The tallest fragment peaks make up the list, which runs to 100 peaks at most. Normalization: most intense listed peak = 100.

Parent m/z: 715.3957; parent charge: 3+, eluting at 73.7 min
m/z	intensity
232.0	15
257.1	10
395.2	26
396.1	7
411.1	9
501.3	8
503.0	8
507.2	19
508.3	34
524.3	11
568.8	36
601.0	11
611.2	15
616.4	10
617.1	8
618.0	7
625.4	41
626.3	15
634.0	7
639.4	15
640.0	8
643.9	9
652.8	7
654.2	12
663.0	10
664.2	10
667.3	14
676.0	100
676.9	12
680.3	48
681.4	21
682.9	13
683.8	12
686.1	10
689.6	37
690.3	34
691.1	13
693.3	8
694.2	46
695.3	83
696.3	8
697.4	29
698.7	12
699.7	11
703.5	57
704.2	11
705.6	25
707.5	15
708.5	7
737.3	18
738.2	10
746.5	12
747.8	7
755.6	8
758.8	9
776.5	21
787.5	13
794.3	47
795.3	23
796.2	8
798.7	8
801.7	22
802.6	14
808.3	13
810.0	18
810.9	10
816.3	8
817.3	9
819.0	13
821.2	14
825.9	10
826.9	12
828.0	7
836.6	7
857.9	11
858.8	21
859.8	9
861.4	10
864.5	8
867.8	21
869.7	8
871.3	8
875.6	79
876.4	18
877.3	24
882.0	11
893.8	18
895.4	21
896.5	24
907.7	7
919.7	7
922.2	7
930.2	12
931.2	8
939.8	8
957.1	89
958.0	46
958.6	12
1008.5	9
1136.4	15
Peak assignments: 676.0 b13++, 957.1 b18++, 695.3 b14-H2O++ or b7-NH3+, 875.6 b17++, 794.3 y7+, 625.4 b12++, 568.8 b11++, 508.3 y4+, 395.2 y3+, 795.3 y7+ isotope, 867.8 y16++, 895.4 y8+, 507.2 b5-NH3+, 737.3 y6+, 232.0 y2+, 611.2 b6+, 819.0 b16++, 524.3 b5+, 738.2 y6+ isotope, 1008.5 y9+, 411.1 b4+, 396.1 y3+ isotope
Best hit: (+57.02)-GPQALSTPTLLLTGTQLYGR, probability 0.70
Observed mass: 2143.165 Da

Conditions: Enzyme used for proteolysis: trypsin. The peptide ions were fragmented by CID. Fragment m/z values are accurate only to about 0.5.